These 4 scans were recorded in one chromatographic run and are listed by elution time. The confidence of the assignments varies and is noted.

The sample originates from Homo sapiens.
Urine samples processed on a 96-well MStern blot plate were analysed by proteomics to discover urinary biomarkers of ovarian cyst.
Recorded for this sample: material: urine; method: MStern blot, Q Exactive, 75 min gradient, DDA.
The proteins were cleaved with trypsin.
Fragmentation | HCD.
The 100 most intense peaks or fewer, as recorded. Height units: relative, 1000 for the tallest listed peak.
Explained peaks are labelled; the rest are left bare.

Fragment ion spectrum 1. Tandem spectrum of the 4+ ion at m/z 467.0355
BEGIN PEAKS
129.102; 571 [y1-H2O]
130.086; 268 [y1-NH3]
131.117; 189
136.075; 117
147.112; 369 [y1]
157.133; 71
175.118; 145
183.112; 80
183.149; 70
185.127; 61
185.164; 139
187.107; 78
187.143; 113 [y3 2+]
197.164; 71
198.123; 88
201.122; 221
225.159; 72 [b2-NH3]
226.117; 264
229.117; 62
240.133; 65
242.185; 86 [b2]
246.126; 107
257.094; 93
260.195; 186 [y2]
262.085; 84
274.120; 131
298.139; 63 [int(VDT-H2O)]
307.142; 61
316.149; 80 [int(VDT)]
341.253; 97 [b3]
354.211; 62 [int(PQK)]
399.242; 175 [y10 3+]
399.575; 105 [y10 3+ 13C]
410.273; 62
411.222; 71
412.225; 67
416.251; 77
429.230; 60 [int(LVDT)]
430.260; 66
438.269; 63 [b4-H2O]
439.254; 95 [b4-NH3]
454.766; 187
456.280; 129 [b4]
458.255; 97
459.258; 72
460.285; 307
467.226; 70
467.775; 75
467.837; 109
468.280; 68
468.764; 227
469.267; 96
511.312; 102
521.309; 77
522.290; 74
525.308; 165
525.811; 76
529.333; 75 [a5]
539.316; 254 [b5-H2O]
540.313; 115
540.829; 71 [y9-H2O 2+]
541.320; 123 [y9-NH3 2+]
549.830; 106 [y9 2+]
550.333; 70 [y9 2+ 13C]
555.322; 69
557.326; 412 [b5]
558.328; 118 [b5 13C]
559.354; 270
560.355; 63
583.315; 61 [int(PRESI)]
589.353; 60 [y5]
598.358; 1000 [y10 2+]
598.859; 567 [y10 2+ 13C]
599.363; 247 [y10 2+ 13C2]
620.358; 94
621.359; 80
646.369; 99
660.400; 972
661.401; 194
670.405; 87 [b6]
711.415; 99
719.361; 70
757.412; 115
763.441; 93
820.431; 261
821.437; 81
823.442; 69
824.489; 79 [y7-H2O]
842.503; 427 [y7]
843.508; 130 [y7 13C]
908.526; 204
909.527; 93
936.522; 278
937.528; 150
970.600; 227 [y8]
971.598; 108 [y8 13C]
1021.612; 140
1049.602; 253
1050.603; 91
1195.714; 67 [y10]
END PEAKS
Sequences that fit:
1. KLVDTLPQKPRESIIK (secure)
Calculated mass: 1864.1146 Da | Cleavages seen: 12 of 15 | Organism: Homo sapiens

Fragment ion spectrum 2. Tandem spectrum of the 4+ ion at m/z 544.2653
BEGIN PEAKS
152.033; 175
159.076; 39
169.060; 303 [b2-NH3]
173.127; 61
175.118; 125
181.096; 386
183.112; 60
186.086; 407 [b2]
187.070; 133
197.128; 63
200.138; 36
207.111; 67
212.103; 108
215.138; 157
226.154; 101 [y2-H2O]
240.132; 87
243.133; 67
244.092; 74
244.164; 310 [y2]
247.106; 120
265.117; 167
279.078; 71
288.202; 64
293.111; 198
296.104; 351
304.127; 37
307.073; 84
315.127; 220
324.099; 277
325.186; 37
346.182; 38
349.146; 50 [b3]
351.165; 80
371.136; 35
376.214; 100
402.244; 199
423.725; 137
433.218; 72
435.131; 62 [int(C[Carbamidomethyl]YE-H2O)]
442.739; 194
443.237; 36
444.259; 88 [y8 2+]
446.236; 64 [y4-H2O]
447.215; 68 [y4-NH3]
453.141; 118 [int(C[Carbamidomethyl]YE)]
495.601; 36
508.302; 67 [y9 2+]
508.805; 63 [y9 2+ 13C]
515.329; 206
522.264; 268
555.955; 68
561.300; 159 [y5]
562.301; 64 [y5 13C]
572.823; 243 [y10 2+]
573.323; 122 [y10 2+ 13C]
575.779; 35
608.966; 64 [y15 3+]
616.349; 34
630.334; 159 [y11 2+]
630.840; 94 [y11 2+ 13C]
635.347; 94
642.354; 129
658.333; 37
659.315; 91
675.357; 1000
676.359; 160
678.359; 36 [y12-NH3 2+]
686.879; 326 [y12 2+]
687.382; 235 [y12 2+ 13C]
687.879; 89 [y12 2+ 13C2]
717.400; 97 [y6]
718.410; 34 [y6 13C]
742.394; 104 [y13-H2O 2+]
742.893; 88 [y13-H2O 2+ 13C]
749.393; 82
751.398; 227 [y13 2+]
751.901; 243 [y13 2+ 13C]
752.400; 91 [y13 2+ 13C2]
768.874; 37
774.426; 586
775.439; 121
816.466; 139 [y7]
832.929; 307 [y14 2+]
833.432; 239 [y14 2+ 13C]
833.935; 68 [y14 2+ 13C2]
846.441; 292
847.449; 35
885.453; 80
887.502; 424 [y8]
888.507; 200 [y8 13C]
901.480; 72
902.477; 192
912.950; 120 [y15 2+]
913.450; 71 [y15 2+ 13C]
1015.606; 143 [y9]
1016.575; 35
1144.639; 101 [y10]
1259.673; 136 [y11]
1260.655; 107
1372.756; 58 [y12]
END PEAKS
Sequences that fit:
1. GQYC[Carbamidomethyl]YELDEKAVRPGYPK with an M+1 precursor (probable)
Calculated mass: 2172.0310 Da | Cleavages seen: 13 of 17 | Organism: Homo sapiens

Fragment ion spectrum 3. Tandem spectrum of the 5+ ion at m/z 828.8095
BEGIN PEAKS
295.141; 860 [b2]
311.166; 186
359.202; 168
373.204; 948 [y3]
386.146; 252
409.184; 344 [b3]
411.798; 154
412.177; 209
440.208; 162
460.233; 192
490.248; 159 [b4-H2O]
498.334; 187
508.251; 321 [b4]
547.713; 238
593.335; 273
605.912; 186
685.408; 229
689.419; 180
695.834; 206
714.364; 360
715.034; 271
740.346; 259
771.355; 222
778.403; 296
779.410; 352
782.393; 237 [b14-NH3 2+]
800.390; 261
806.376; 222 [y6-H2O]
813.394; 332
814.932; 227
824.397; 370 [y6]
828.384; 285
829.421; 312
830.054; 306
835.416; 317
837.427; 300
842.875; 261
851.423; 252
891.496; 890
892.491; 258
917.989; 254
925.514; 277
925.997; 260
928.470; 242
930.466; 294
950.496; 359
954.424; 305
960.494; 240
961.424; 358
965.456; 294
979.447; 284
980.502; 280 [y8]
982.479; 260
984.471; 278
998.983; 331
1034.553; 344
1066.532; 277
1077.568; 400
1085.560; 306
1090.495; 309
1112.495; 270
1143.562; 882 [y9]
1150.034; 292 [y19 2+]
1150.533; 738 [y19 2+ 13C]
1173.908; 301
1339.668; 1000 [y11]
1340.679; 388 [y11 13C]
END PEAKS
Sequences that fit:
1. FFNVLTTNTDGKIEFISTMEGYKYPVYGVQWHPEK with an M+1 precursor (uncertain)
2. FFNVLTTN[Deamidated]TDGKIEFISTMEGYKYPVYGVQWHPEK (outside chance)
Organism: Homo sapiens

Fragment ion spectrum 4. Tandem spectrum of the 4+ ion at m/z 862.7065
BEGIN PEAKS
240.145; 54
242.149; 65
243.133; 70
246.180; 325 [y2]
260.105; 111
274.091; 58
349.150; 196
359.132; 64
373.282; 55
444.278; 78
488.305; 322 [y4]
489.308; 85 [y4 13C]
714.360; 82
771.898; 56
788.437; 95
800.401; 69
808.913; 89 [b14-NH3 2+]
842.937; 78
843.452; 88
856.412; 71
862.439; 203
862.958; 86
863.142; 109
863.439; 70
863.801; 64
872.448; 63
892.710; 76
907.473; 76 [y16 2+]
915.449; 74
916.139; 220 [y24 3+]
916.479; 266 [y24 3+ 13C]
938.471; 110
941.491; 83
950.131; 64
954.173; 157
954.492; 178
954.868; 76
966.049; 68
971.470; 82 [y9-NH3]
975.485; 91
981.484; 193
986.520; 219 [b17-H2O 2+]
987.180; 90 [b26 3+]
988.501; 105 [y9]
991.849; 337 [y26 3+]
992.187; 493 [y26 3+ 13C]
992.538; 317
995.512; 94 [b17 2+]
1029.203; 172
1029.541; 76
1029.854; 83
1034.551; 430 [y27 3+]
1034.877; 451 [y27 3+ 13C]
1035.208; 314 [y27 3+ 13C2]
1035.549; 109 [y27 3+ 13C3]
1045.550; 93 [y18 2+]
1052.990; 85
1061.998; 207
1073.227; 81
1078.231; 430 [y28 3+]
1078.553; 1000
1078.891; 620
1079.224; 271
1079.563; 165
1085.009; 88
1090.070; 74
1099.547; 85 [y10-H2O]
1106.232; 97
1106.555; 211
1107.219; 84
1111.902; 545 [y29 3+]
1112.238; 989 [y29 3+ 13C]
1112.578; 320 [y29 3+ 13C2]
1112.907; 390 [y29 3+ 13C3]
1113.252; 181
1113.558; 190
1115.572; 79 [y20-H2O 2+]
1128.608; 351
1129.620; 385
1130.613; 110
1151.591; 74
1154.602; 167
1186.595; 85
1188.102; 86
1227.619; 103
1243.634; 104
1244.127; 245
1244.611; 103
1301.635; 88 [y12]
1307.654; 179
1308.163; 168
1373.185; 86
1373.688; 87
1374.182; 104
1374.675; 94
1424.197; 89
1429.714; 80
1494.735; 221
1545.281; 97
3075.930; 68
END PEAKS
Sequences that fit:
1. ITMQNLNDRLASYLEKVRALEEANADLEVK with an M+1 precursor (probable)
Calculated mass: 3445.7875 Da | Cleavages seen: 12 of 29 | Organism: Homo sapiens